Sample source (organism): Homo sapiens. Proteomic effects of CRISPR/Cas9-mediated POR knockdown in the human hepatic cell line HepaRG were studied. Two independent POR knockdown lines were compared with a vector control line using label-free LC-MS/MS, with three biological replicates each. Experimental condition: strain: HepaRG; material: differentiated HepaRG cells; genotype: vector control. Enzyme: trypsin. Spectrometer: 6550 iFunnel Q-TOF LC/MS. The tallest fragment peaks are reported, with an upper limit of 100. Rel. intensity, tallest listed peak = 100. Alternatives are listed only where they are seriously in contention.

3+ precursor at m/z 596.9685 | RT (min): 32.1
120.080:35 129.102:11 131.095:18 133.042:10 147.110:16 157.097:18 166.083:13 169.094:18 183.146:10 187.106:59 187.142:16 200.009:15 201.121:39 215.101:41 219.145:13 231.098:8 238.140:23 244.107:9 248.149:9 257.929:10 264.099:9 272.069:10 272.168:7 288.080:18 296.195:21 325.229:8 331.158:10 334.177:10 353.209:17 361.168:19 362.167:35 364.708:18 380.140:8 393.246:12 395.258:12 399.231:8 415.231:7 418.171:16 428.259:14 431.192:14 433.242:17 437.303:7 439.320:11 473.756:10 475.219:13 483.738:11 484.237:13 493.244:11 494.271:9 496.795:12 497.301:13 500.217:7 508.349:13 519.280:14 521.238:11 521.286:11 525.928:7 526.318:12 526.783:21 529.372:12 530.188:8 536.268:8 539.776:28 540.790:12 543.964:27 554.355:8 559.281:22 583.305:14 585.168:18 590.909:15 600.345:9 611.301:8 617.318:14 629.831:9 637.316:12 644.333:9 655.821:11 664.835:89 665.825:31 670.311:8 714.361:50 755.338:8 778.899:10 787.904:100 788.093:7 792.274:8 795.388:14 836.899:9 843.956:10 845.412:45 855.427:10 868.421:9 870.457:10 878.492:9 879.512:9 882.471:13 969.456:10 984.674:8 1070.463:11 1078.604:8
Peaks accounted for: 120.080 imm. F; 129.102 y1-H2O; 133.042 imm. C(cam); 147.110 y1; 187.106 a2; 215.101 b2; 334.177 a3; 362.167 b3; 536.268 y10++; 655.821 y13-H2O++; 664.835 y13++; 670.311 b13-H2O++; 714.361 y14++; 778.899 y15-H2O++; 787.904 y15++; 836.899 y16-NH3++; 845.412 y16++; 855.427 b8
Possible sequences:
1. VDFVSGLHTLC[+57.0215]GAGDIK (0.90)
Mods: carbamidomethylation on C11; Molecular formula: C78H125N21O25S; Calculated monoisotopic mass: 1787.8876 Da; Precursor error: -2.2 ppm; Bonds covered: 7 of 16; Protein: Homogentisate 1,2-dioxygenase (HGD, Q93099); Protein's organism: Homo sapiens; Residues whose order the peaks leave open: S5-L7, T9-I16
Another precursor seems to contribute: LPLLAVC[+57.0215]DYK/2 at m/z 596.32, with 508.349 b5; 755.338 y6; 868.421 y7; 882.471 b8